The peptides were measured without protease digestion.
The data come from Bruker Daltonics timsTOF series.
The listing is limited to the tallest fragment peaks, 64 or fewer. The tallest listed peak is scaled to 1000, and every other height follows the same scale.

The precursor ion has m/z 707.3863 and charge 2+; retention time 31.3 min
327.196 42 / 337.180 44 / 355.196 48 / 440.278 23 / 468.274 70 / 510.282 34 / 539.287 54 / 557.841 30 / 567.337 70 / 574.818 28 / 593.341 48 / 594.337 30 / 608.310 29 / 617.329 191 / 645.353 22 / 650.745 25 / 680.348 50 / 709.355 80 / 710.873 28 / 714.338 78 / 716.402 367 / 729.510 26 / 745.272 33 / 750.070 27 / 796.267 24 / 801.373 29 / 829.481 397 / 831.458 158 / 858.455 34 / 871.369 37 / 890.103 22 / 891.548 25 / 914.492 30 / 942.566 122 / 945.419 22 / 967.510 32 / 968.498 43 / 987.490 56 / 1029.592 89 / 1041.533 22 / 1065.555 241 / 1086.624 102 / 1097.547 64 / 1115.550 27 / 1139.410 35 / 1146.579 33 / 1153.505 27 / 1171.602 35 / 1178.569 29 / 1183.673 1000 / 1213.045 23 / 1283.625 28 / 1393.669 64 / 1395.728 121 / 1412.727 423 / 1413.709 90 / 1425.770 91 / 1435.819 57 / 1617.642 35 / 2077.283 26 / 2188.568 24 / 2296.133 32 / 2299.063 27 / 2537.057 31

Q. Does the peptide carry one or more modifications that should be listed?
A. Negative.

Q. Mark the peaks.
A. internal LVN at 327.196 | internal PGSI at 355.196 | internal ILVN at 440.278 | internal PGSIL at 468.274 | y5 at 617.329 | b7-H2O at 680.348 | y6 at 716.402 | y7 at 829.481 | y8 at 942.566 | y9 at 1029.592 | y10 at 1086.624 | y11 at 1183.673

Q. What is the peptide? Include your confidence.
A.
1) ETPGSILVNTNLR, probability 99%